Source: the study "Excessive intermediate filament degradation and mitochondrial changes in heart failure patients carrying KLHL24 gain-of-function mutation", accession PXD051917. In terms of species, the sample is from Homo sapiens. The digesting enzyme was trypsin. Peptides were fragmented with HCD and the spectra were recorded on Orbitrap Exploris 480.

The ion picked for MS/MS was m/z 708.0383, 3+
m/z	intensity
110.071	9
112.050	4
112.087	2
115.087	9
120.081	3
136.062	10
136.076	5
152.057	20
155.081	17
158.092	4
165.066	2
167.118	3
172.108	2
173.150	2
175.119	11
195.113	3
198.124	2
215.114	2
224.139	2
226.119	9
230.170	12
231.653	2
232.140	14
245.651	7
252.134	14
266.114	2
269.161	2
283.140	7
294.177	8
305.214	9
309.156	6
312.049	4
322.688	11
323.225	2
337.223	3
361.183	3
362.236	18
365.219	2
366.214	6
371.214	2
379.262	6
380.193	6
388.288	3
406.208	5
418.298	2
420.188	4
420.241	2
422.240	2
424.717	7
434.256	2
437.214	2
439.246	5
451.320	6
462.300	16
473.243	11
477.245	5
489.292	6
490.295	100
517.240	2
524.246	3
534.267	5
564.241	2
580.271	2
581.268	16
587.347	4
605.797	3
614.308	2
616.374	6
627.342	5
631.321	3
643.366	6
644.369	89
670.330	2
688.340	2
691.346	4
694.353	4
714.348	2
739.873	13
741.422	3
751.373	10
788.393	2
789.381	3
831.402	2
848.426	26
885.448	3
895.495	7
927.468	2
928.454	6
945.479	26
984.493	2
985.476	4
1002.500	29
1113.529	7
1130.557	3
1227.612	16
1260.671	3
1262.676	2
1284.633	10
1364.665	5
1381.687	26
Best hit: [TMTpro]-GQPGPPGPQGPPGIGYEGR
Confidence in the match: very high
Could also be: none found
PTMs: a TMTpro tag on the N-terminus | Molecular formula: C88[13C]7H145N25[15N]2O28 | Calculated mass: 2121.0928 Da | Explained intensity: 76% | Bond coverage: 18 of 18 | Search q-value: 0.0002 | Protein match: Collagen alpha-1(XVIII) chain (COL18A1, P39060) | Protein positions: 1380-1398 | Organism: Homo sapiens | Neutral mass: 2121.093 Da
Assignments:
- imm(R-NH3), 112.087
- imm(Y), 136.076
- internal PG, 155.081
- y1-NH3+, 158.092
- internal PP-CO, 167.118
- y1+, 175.119
- internal PP, 195.113
- internal QP-CO, 198.124
- y2-NH3+, 215.114
- internal QP, 226.119
- y2+, 232.140
- internal PGP, 252.134
- internal QPG, 283.140
- whole tag, 305.214
- internal GPPG, 309.156
- y3+, 361.183
- b1+, 362.236
- internal PPGI, 365.219
- internal QPGP, 380.193
- internal PGPPG, 406.208
- internal PPGIG, 422.240
- y8++, 424.717
- internal PGPQG, 437.214
- a2+, 462.300
- y9++, 473.243
- internal PPGPQ, 477.245
- b2+, 490.295
- y4+, 524.246
- internal PPGPQG, 534.267
- y5-NH3+, 564.241
- y5+, 581.268
- b3+, 587.347
- y12-NH3++, 605.797
- y12++, 614.308
- a4+, 616.374
- b4-NH3+, 627.342
- b4+, 644.369
- y14++, 691.346
- y6+, 694.353
- y15++, 739.873
- b5+, 741.422
- y7+, 751.373
- y8-NH3+, 831.402
- y8+, 848.426
- b7+, 895.495
- y9-H2O+, 927.468
- y9-NH3+, 928.454
- y9+, 945.479
- y10-H2O+, 984.493
- y10-NH3+, 985.476
- y10+, 1002.500
- y11-NH3+, 1113.529
- y11+, 1130.557
- y12+, 1227.612
- y13+, 1284.633
- y14-NH3+, 1364.665
- y14+, 1381.687